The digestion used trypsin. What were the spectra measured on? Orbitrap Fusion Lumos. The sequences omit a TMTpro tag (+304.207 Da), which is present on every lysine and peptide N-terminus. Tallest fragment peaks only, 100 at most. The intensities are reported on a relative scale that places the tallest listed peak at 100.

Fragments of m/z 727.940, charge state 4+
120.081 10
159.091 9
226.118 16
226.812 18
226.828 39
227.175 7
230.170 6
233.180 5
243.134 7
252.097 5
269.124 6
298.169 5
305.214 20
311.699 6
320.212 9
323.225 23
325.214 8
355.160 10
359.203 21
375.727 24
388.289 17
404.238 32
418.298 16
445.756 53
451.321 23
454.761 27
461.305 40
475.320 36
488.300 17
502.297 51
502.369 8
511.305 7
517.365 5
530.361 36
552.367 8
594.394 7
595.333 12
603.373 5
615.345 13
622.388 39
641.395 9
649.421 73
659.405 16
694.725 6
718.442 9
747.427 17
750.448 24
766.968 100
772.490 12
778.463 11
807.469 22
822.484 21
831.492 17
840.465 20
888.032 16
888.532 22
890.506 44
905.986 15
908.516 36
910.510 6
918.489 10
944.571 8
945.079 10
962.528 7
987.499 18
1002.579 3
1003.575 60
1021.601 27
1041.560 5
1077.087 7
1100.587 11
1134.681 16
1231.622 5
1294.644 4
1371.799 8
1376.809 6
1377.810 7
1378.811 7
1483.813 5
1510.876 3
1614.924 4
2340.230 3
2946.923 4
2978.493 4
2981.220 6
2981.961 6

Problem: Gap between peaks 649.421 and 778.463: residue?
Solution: It works out to 129.042, which fits glutamate (E) (residue mass 129.043).

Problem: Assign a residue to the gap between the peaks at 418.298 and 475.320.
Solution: The two peaks differ by 57.022; this matches glycine (G), residue mass 57.021.

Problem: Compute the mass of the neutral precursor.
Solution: 2907.731 Da, i.e. (m/z − 1.00728) × 4.

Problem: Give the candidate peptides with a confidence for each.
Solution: IGFQGTLLIEPKPQEPTK
Match confidence: very strong, 99%

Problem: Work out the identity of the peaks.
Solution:
766.97 → y8²⁺
649.42 → y3
1003.58 → y6
890.51 → b6-H2O
622.39 → b3
908.52 → b6
530.36 → int(PK)
475.32 → b2
1021.60 → b7
750.45 → b4
451.32 → y1
807.47 → b5
888.53 → y10²⁺ M+1
822.48 → y9-H2O²⁺
305.21 → cleaved tag
831.49 → y9²⁺
1134.68 → b8
888.03 → y10²⁺
226.12 → int(PQ)
418.30 → b1
659.41 → int(EPK)
772.49 → int(IEPK)
778.46 → y4
945.08 → b12-NH3²⁺
120.08 → imm. F
355.16 → int(PQE)
718.44 → y7²⁺
641.40 → int(EPK-H2O)
552.37 → y2
502.37 → int(PK-CO)
944.57 → y11²⁺
325.21 → y3²⁺
1378.81 → b10 M+2
1377.81 → b10 M+1
243.13 → int(IE)
594.39 → a3
227.18 → int(LL)
1376.81 → b10